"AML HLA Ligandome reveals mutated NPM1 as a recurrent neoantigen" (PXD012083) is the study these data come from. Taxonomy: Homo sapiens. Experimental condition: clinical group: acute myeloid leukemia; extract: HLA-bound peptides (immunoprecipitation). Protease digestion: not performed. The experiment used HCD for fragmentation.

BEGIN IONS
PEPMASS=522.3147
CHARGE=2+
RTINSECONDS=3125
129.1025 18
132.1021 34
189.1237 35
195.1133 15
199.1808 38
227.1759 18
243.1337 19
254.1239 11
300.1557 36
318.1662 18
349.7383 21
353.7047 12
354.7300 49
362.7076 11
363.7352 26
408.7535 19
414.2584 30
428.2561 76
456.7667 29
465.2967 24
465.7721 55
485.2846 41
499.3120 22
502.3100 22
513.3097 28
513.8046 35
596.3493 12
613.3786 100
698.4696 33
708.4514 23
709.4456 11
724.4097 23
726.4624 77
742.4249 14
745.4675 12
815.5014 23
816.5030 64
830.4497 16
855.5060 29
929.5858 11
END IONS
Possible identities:
* NRLTKIEGL: 99%
PTMs: none; Error: +1.3 ppm; Share of listed intensity explained: 63%; Backbone bonds with an ion: 6 of 8; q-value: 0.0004
Peak labels: 132.1021 (y1), 189.1237 (y2), 243.1337 (internal IE), 254.1239 (b2-NH3), 300.1557 (y3-H2O), 318.1662 (y3), 354.7300 (b6-H2O(2+)), 363.7352 (b6(2+)), 428.2561 (b7(2+)), 456.7667 (b8(2+)), 465.2967 (y8(2+)), 485.2846 (b4), 513.3097 (prec-H2O(2+)), 513.8046 (prec-NH3(2+)), 596.3493 (b5-NH3), 613.3786 (b5), 698.4696 (a6), 708.4514 (b6-H2O), 726.4624 (b6), 855.5060 (b7), 929.5858 (y8)